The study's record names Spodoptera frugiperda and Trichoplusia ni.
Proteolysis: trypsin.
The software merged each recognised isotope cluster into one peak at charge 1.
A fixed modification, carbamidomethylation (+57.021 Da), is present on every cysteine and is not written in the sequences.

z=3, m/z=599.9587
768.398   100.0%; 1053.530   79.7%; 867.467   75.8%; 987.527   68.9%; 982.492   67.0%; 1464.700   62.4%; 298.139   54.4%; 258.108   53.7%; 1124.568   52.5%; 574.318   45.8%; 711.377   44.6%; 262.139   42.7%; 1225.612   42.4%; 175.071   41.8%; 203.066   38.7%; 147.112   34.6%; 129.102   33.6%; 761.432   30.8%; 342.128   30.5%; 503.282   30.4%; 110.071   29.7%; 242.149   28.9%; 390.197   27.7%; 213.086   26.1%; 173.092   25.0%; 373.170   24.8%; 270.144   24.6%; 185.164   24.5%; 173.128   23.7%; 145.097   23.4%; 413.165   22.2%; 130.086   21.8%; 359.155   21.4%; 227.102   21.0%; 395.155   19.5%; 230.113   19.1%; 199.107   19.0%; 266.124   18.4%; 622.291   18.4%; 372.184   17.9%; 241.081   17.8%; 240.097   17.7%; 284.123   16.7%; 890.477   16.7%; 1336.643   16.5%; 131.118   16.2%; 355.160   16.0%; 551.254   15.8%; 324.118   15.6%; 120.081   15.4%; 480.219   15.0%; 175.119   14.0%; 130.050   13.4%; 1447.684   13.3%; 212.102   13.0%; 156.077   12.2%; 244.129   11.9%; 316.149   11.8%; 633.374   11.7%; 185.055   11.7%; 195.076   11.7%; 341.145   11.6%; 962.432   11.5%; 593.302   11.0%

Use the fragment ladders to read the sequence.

The precursor ion (m/z 599.9587, charge 3+) has a neutral mass of 1796.854 Da.

From a start of water plus a proton (19.018), the y ions read from the C-terminal end:
y1 147.112: +128.094 = K
y2 262.139: +115.027 = D
y3 390.197: +128.058 = Q
y4 503.282: +113.085 = L/I
y5 574.318: +71.036 = A
y6 711.377: +137.059 = H
y7 768.398: +57.021 = G
y8 867.467: +99.069 = V
y9 982.492: +115.025 = D
y10 1053.530: +71.038 = A
y11 1124.568: +71.038 = A
y12 1225.612: +101.044 = T
Step from the final y ion to the whole peptide (MH+): 572.25 = a gap, not read here

b ions: N-terminus first, starting mass one proton (1.007):
b2 203.066: +202.059 = perhaps A + M, or D + S (order unknown)
b3 316.149: +113.083 = L/I

b 316.149 plus y 1225.612 differs from the neutral mass plus two protons by 257.11 = perhaps A + W, or E + Q (order unknown)

So far the sequence reads [202.059 Da]L[257.11 Da]TAADVGHALQDK, with masses in place of the unread parts. Mass does not tell L from I, so L stands for either.

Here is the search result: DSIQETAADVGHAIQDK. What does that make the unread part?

The gap of 202.059 is DS, calculated 202.059.
The gap of 257.11 is QE, calculated 257.101.
The peptide's calculated mass is 1796.854 Da.

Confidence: firm
Assigned peaks:
- 147.112: y1
- 262.139: y2
- 390.197: y3
- 503.282: y4
- 574.318: y5
- 711.377: y6
- 768.398: y7
- 867.467: y8
- 982.492: y9
- 1053.530: y10
- 1124.568: y11
- 1225.612: y12
- 203.066: b2
- 316.149: b3
- 129.102: y1-H2O
- 130.086: y1-NH3
- 244.129: y2-H2O
- 372.184: y3-H2O
- 373.170: y3-NH3
- 1336.643: y13-H2O
- 1464.700: y14-H2O
- 185.055: b2-H2O
- 298.139: b3-H2O
- 175.071: a2
- 145.097: int(TA-CO)
- 173.092: int(TA)
- 230.113: int(QE-CO)
- 240.097: int(QE-H2O)
- 242.149: int(IQ)
- 258.108: int(QE)
- 266.124: int(GHA)
- 341.145: int(QET-H2O)
- 359.155: int(QET)
- 110.071: immonium H